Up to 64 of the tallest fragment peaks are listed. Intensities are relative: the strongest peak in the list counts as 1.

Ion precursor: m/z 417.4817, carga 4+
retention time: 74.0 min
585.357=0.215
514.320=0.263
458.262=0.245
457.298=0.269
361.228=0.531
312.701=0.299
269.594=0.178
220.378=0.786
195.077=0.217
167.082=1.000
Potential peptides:
1. (+229.16)-AVGGAPS(+79.97)PPPPVRR 0.90
Modified residues: a TMT 6/10/11-plex tag on the N-terminus and phosphorylation on S7 | Molecular formula: C68[13C]4H121N21[15N]O21P | Calculated monoisotopic mass: 1665.8919 Da | Error: +3.5 ppm | Protein: TBC1 domain family member 10B (Tbc1d10b, Q8BHL3) | Organism: Mus musculus | Neutral mass: 1665.898 Da
Fragment annotation: 312.701 y5^2+; 361.228 y6^2+; 457.298 b3; 514.320 b4; 585.357 b5

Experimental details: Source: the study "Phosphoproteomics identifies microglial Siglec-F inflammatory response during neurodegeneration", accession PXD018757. Taxonomy: Mus musculus. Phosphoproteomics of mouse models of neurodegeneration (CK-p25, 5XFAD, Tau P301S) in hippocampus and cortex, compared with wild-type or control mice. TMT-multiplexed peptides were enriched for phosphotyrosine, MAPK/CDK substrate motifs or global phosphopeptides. The peptides result from digestion with trypsin. The fragmentation method was HCD.